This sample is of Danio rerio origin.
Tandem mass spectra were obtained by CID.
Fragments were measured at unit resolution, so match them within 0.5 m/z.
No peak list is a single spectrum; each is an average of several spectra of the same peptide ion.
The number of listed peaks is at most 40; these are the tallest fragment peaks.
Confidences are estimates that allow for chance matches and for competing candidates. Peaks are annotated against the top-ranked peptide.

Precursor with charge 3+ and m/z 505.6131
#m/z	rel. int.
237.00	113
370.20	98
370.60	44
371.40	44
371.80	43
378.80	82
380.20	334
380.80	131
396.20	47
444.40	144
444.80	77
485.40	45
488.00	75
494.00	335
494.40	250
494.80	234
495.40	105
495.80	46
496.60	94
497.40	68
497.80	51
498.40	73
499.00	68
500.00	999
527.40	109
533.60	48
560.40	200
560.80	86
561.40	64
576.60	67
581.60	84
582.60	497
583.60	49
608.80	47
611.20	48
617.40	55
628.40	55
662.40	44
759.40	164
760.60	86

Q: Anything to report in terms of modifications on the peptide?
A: Yes: cyclisation to pyroglutamate on Q1.

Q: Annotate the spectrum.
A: 662.40 is y6, 759.40 is y7 +P, 380.20 is y7^2, 444.40 is y8^2 +K, 560.40 is y10^2 +MT, 617.40 is y11^2 +N, 396.20 is b4, 527.40 is b5 +M, 628.40 is b6 +T, 378.80 is b7^2 +K, 611.20 is b6-NH3, 500.00 is prec-H2O^3, 760.60 is y7 13C

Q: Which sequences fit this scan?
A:
* Q[-17.0265]VANMTKPTTIISK	99%